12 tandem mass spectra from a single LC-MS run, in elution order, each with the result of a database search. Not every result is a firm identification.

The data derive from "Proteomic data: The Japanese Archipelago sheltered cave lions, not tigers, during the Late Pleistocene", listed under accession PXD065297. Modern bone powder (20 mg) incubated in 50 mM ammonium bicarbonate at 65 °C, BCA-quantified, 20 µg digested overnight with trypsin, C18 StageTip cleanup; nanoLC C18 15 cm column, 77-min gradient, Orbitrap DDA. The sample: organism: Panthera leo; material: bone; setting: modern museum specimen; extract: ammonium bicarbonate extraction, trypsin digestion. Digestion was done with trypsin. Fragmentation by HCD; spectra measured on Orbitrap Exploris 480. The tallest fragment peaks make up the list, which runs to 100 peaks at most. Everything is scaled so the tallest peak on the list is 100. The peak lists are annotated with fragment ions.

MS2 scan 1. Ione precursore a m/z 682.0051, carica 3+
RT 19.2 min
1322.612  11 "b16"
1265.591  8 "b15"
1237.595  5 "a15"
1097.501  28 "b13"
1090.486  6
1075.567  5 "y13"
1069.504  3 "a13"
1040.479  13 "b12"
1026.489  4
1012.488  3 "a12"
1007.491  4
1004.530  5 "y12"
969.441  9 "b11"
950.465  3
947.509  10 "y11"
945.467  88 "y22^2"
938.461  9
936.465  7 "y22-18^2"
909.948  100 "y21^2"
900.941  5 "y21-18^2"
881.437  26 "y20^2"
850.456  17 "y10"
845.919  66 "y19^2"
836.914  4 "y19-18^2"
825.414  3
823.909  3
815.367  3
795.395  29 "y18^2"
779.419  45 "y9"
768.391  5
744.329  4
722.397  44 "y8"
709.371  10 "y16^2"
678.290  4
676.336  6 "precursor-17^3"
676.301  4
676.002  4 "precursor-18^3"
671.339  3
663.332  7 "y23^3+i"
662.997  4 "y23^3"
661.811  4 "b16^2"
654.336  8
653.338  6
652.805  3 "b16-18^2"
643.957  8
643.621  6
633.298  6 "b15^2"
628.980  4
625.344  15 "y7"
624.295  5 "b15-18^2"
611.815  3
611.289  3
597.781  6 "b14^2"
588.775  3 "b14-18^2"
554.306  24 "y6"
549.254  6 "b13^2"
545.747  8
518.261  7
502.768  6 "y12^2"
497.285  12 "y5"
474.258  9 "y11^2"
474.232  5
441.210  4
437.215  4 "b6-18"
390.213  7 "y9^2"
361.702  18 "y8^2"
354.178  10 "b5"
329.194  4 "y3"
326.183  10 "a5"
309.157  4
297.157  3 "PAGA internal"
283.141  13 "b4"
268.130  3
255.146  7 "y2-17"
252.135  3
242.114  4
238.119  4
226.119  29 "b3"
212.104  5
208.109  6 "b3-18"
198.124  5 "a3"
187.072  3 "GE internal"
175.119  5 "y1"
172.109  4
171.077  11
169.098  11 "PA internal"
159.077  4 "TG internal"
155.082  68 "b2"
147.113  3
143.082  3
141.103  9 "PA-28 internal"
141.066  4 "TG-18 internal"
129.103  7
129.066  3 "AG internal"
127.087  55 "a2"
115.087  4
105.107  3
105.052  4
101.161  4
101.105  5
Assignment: GPAGATGDRGEAGPAGPAGPAGPR (99%)
Formula: C84H134N30O30; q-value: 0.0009

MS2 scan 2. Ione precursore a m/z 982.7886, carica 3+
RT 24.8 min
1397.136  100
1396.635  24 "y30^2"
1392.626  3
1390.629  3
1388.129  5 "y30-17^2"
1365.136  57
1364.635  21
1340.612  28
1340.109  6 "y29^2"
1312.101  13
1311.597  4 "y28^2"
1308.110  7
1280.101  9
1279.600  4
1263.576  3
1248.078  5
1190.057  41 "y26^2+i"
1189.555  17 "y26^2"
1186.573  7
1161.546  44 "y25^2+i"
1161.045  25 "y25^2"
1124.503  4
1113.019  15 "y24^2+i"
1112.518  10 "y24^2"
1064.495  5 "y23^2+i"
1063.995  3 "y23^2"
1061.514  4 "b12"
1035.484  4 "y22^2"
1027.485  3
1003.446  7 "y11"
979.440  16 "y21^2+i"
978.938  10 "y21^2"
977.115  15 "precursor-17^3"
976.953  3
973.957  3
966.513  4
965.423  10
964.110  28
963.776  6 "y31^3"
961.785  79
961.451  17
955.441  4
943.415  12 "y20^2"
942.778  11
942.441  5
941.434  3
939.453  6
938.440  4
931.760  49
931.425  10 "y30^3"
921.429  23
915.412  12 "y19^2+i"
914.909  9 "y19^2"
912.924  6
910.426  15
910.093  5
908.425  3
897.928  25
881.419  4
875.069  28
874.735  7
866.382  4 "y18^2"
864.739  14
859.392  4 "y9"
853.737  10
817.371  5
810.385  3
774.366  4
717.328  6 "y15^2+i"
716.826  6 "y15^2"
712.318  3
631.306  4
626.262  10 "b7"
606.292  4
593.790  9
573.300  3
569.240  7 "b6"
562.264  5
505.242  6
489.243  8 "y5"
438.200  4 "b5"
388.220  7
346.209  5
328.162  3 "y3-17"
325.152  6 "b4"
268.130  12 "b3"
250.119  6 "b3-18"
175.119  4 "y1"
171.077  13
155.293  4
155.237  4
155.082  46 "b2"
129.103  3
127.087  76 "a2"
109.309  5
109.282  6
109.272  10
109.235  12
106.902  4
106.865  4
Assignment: GPP[Oxidation]GP[Oxidation]MGPPGLAGPP[Oxidation]GESGREGSP[Oxidation]GAEGSP[Oxidation]GR (50%); GPP[Oxidation]GPM[Oxidation]GPPGLAGPP[Oxidation]GESGREGSP[Oxidation]GAEGSP[Oxidation]GR (25%)
Positional isomers that this scan does not fully resolve.

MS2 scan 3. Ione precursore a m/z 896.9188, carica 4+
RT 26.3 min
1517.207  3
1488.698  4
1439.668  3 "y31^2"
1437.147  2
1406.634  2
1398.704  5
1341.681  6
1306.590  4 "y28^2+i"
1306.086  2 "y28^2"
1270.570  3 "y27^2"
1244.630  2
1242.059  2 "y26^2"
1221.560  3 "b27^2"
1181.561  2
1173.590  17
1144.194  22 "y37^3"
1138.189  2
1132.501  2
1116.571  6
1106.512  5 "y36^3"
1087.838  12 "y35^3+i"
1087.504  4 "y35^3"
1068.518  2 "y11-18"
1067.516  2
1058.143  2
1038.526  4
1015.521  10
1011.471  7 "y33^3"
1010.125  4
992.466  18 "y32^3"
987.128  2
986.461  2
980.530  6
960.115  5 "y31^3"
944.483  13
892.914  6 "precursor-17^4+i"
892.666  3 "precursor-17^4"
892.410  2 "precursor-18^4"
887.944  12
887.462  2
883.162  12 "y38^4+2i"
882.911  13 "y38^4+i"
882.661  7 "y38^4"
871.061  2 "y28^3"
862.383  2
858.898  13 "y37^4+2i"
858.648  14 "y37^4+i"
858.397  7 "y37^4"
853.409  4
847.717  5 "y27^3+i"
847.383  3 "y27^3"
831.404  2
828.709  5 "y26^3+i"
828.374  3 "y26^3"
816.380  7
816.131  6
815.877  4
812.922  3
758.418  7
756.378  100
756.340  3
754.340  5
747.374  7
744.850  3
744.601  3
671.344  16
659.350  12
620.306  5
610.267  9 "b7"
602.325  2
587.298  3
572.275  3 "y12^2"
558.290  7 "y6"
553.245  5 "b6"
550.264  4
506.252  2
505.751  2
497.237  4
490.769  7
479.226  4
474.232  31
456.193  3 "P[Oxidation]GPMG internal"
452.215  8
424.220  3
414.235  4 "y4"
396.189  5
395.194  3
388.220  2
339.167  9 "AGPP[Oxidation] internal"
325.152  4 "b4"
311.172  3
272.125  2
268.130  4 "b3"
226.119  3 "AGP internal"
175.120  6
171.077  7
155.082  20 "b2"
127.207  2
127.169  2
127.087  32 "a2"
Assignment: GPP[Oxidation]GPMGPPGLAGPP[Oxidation]GESGREGSP[Oxidation]GAEGSP[Oxidation]GRDGSP[Oxidation]GPK (25%); GPP[Oxidation]GPMGPPGLAGP[Oxidation]P[Oxidation]GESGREGSPGAEGSP[Oxidation]GRDGSP[Oxidation]GPK (5%)
Positional isomers that this scan does not fully resolve.

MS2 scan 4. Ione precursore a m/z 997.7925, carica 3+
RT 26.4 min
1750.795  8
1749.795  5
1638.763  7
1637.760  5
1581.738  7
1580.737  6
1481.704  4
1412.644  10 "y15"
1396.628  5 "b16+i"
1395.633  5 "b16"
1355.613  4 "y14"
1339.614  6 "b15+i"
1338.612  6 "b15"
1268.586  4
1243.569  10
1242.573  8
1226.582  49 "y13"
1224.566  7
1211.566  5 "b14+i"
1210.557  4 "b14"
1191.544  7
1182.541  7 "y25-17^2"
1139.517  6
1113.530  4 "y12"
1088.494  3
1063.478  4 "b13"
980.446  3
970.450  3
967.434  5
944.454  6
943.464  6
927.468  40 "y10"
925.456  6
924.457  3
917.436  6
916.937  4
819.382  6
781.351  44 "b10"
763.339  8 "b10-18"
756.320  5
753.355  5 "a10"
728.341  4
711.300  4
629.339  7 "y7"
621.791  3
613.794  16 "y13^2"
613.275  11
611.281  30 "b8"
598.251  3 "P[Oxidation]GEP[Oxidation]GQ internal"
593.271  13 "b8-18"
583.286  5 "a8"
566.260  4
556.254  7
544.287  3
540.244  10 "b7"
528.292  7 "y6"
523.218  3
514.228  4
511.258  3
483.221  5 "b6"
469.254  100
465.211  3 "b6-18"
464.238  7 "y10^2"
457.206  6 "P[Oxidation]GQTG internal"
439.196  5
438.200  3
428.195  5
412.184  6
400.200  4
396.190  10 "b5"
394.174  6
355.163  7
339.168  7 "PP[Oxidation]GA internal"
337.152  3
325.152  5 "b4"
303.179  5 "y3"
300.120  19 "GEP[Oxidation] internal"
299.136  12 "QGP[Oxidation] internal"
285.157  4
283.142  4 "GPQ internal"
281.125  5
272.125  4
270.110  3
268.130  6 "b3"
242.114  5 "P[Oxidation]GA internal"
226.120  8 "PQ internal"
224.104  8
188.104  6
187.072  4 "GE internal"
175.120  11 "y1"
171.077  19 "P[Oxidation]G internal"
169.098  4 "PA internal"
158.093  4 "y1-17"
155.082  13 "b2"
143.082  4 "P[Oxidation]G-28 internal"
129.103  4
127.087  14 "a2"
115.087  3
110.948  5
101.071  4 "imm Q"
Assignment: GPP[Oxidation]GASGAP[Oxidation]GPQGFQGP[Oxidation]AGEP[Oxidation]GEP[Oxidation]GQTGPAGAR (65%); GPP[Oxidation]GASGAP[Oxidation]GP[Oxidation]QGFQGPAGEP[Oxidation]GEP[Oxidation]GQTGPAGAR (5%)
Positional isomers that this scan does not fully resolve.

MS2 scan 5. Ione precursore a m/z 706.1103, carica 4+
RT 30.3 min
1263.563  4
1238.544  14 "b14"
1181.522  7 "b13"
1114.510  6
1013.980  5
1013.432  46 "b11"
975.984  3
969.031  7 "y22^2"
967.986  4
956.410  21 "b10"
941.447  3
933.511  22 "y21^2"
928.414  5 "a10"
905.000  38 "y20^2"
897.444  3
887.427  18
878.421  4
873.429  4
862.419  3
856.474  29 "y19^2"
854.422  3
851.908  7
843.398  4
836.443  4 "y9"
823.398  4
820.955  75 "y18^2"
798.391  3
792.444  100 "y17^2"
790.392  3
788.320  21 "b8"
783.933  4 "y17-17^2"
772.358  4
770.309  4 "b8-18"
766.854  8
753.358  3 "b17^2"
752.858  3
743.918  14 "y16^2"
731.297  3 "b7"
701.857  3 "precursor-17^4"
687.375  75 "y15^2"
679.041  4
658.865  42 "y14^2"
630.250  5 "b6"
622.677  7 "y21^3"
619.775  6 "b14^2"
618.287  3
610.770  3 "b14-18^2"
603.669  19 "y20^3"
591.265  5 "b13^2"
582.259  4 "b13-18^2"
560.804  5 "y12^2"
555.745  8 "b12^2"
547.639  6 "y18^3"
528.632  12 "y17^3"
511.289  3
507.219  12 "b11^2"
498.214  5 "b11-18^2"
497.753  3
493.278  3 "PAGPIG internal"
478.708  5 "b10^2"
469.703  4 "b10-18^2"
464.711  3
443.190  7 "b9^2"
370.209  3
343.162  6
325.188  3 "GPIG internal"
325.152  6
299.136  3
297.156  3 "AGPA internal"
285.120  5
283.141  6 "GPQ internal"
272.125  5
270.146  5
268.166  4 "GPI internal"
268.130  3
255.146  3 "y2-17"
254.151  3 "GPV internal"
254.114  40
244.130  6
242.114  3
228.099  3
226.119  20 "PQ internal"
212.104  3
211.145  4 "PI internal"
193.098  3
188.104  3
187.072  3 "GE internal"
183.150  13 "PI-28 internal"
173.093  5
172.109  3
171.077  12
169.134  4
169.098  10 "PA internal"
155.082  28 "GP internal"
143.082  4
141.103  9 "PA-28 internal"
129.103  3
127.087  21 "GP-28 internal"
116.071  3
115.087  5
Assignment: N[Deamidated]GDRGETGPAGPAGPIGPVGARGPAGPQGPR (85%)
Formula: C118H189N41O40; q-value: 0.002

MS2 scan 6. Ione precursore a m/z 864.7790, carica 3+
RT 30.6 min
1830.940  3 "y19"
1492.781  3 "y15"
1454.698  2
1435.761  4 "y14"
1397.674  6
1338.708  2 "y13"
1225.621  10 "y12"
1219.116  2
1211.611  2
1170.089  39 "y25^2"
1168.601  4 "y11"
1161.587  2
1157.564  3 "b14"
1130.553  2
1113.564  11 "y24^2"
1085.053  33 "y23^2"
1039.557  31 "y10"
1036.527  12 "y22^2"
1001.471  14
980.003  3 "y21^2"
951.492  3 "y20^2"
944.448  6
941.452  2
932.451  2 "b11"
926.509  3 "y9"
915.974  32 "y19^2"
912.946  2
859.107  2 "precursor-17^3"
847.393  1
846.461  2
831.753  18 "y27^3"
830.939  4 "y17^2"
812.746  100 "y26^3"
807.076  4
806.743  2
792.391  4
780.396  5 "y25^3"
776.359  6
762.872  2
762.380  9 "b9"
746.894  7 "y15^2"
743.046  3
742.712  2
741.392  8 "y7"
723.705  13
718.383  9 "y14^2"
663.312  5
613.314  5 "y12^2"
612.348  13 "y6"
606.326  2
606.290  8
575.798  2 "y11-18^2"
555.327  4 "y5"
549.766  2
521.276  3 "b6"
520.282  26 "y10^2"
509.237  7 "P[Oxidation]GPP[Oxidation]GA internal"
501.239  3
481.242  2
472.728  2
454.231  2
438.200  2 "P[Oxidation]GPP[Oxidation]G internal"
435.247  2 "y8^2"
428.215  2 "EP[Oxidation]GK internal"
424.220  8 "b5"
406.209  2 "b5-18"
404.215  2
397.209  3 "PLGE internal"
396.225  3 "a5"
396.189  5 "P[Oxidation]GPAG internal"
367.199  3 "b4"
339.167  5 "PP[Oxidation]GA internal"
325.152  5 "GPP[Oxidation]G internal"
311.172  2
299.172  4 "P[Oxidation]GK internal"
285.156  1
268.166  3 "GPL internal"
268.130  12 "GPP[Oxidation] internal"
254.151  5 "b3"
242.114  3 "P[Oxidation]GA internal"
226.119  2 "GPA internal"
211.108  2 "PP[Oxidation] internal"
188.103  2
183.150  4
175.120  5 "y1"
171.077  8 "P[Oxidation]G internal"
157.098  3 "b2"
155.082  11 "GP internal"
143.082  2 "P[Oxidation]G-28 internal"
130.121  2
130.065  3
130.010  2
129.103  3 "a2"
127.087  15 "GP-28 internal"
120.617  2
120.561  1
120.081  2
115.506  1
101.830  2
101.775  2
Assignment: VGPP[Oxidation]GPP[Oxidation]GAP[Oxidation]GPAGPLGEP[Oxidation]GKEGPP[Oxidation]GLR (70%)

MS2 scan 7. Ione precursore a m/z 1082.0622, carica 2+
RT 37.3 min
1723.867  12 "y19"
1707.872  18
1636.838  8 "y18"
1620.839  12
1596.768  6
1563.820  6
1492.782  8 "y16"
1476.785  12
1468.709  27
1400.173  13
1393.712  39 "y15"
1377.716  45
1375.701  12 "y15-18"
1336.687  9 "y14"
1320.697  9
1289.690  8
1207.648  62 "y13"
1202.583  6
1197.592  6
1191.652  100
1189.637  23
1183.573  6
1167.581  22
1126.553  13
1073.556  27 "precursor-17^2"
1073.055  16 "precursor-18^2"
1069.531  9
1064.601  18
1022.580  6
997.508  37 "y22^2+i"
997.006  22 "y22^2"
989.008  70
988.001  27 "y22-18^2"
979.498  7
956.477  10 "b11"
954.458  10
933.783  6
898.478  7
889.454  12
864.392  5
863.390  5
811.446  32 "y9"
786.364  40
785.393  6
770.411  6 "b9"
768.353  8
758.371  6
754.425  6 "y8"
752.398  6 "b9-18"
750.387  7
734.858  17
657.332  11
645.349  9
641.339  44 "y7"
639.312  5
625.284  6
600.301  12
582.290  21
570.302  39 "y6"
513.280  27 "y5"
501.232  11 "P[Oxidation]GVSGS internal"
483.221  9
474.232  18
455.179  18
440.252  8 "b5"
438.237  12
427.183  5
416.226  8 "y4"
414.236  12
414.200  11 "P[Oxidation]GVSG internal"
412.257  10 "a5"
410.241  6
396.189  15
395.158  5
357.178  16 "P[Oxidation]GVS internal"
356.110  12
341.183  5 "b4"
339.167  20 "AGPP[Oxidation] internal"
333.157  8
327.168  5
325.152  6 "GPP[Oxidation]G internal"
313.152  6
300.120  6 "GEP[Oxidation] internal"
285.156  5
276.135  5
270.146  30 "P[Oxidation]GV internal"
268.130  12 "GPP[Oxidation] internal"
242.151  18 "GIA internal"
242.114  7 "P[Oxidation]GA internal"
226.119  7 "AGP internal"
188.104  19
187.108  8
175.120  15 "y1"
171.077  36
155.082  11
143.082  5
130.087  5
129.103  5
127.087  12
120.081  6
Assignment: GLP[Oxidation]GVSGSVGEP[Oxidation]GP[Oxidation]LGIAGPP[Oxidation]GAR (55%)

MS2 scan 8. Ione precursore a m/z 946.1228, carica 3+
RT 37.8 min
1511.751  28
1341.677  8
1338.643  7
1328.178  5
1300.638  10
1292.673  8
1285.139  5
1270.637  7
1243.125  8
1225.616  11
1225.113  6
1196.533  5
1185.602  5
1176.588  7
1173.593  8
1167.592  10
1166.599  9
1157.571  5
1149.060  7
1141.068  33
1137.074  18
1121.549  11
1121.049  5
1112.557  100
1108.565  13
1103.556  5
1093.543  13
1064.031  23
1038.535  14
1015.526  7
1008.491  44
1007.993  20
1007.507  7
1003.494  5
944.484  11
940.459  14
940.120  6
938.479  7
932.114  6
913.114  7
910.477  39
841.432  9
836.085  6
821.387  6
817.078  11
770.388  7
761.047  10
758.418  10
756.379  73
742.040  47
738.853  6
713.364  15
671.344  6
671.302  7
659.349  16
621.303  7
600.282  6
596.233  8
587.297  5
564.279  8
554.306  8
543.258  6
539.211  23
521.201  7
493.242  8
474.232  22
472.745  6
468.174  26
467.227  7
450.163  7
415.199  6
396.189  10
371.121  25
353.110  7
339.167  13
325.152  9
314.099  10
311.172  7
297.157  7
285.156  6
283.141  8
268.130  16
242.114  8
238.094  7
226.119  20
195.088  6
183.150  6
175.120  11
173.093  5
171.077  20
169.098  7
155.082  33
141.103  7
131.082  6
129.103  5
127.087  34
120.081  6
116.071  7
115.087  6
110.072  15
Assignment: no reliable match

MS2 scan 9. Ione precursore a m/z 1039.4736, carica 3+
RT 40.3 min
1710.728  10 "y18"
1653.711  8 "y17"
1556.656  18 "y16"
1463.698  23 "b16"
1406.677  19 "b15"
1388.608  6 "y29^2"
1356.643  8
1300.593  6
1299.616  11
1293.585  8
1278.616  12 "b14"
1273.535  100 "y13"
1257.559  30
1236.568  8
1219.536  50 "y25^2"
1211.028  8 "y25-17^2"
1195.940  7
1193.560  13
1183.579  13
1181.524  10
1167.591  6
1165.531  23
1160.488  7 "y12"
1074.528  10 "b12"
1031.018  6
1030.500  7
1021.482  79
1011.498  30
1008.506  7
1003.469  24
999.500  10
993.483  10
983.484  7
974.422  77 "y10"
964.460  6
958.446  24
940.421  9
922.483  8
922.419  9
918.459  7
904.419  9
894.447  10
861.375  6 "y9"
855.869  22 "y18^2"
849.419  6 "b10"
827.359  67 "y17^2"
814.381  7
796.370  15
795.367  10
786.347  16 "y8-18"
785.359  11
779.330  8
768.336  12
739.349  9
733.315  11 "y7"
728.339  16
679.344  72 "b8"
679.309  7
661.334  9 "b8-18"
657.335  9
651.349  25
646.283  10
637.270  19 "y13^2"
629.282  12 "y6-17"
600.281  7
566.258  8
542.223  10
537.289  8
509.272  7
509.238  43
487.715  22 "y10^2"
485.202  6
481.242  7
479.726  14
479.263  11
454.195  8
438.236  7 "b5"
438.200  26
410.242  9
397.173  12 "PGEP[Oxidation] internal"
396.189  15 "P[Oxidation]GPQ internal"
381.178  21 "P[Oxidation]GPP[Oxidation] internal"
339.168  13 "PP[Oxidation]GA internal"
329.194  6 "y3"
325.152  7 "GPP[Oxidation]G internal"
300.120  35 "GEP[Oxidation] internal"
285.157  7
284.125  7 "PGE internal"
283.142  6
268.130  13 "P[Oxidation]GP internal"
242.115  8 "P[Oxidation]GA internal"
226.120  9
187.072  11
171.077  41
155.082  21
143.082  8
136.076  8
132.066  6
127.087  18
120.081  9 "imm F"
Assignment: GLP[Oxidation]GPP[Oxidation]GAP[Oxidation]GPQGFQGPPGEP[Oxidation]GEP[Oxidation]GASGP[Oxidation]M[Oxidation]GPR (30%)

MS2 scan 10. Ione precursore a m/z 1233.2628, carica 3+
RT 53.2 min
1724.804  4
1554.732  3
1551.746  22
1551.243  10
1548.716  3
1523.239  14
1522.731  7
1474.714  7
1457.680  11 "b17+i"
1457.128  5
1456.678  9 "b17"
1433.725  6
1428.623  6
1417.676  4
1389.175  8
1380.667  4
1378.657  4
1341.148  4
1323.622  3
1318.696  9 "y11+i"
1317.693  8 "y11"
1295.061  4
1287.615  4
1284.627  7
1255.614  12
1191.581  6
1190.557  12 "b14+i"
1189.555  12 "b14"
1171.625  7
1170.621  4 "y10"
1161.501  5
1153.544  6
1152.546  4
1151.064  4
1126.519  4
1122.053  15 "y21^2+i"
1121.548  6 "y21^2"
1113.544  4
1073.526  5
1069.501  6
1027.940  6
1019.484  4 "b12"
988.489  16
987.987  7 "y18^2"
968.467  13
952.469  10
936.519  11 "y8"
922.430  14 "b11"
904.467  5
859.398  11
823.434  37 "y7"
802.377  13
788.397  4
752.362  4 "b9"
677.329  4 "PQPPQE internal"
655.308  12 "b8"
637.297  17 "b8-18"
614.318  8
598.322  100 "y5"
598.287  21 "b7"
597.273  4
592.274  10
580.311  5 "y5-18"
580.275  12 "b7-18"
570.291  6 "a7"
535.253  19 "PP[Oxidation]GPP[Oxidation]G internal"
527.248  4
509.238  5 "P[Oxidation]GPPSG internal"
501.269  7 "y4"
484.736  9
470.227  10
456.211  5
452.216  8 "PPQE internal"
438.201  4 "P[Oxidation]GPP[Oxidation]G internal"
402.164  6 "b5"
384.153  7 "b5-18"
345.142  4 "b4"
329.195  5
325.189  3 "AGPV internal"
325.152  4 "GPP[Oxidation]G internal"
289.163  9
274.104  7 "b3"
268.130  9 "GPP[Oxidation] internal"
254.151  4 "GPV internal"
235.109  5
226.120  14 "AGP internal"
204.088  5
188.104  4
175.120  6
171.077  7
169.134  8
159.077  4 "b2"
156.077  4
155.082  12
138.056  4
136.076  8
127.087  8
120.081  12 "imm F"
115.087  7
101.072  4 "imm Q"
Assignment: TGDAGPVGPP[Oxidation]GPP[Oxidation]GPP[Oxidation]GPP[Oxidation]GPPSGGFDFSFLPQPPQEK (35%)

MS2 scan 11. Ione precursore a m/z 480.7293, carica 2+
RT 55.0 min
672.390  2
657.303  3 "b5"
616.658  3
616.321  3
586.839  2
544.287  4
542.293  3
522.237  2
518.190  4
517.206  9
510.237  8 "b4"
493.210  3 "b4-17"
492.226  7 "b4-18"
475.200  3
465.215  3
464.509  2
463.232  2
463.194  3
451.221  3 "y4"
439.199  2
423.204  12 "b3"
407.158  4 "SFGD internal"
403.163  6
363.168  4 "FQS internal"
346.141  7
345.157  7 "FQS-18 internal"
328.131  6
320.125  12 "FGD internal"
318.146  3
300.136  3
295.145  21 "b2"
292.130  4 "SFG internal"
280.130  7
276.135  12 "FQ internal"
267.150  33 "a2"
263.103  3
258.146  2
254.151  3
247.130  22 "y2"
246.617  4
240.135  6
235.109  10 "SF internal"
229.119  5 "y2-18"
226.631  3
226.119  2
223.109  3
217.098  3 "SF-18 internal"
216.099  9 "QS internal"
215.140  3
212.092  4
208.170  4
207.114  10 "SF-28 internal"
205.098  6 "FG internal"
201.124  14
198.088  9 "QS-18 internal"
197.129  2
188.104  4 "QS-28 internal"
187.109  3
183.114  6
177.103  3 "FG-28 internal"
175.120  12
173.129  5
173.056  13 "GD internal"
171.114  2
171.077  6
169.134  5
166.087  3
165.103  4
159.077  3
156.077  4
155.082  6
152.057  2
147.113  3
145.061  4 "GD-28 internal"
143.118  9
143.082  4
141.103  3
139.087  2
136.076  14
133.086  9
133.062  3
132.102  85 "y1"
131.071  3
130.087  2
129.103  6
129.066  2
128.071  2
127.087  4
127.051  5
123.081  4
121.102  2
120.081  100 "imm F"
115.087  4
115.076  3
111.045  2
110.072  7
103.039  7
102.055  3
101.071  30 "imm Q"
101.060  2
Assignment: FFQSFGDL (98%)
Formula: C47H61N9O13; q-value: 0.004

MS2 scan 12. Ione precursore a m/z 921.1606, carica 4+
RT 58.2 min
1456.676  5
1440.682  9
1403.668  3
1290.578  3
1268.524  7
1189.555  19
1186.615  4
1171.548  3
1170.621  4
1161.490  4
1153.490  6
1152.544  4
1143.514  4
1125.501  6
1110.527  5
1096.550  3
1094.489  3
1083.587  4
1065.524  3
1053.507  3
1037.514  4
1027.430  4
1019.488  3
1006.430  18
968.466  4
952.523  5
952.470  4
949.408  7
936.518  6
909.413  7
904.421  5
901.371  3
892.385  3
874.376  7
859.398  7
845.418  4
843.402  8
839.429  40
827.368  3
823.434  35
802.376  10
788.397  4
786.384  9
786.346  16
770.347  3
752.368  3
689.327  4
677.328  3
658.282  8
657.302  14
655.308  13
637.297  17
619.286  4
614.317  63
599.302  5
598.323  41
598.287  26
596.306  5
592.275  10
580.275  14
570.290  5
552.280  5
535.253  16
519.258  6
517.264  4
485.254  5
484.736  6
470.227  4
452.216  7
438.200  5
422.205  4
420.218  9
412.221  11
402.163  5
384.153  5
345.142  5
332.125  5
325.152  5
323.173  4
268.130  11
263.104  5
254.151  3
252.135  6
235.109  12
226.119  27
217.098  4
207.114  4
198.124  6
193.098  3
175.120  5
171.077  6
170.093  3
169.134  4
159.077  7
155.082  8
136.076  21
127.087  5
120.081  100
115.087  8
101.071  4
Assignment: no confident match